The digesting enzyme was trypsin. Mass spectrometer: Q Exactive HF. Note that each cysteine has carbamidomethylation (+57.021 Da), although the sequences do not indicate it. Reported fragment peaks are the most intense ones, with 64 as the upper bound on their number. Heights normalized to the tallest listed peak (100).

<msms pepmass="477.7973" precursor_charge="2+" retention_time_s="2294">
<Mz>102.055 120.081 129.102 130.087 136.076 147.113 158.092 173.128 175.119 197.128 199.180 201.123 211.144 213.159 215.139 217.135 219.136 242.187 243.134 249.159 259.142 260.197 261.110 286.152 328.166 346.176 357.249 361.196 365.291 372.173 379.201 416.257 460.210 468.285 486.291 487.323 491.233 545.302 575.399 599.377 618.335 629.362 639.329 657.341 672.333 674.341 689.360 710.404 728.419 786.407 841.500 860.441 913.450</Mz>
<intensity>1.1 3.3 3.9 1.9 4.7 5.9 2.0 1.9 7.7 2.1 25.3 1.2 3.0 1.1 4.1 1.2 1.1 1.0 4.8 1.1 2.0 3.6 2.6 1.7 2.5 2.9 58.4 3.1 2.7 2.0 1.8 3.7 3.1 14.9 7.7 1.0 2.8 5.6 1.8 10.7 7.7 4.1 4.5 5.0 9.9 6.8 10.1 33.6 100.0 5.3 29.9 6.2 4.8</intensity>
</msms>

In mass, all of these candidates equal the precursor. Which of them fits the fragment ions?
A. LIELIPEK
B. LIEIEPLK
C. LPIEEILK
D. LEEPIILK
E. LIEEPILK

Best fit: B
Matched ions (b and y): 5 for A, 7 for B, 4 for C, 5 for D and 5 for E.

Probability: 99%
Fragment annotation:
m/z 147.113: y1
m/z 260.197: y2
m/z 357.249: y3
m/z 486.291: y4
m/z 599.377: y5
m/z 728.419: y6
m/z 841.500: y7
m/z 129.102: y1-18
m/z 130.087: y1-17
m/z 242.187: y2-18
m/z 468.285: y4-18
m/z 710.404: y6-18
m/z 199.180: a2
m/z 211.144: int. PL
m/z 215.139: int. IE-28
m/z 243.134: int. IE
m/z 102.055: imm(E)